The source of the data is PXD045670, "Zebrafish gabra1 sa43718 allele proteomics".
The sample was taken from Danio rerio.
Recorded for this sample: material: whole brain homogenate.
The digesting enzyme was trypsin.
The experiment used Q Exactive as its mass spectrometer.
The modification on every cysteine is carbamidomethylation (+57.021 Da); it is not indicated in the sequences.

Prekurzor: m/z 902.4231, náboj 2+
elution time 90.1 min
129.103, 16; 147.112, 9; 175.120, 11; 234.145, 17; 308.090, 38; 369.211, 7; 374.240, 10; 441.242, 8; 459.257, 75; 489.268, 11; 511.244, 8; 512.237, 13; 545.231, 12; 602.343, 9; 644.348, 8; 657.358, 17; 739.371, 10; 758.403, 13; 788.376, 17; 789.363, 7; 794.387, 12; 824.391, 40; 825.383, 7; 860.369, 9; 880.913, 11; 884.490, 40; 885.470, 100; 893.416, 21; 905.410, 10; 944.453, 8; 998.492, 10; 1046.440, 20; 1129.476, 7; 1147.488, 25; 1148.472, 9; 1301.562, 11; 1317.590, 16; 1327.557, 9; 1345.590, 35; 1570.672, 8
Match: TDRGDESVGETPTPGASK
Assignment confidence: very likely, 90%
Mods: none
Calculated monoisotopic mass: 1802.8282 Da
Backbone bonds with an ion: 8 of 17
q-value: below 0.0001
Organism: Danio rerio
Neutral mass: 1802.832 Da
Fragment ions: 459.257 is y5; 1345.590 is b13; 1147.488 is b11; 893.416 is parent-H2O(2+); 1046.440 is b10; 657.358 is y7; 234.145 is y2; 1317.590 is a13; 129.103 is y1-H2O; 758.403 is y8; 794.387 is y16(2+); 545.231 is b5; 147.112 is y1; 860.369 is b8; 441.242 is y5-H2O; 1129.476 is b11-H2O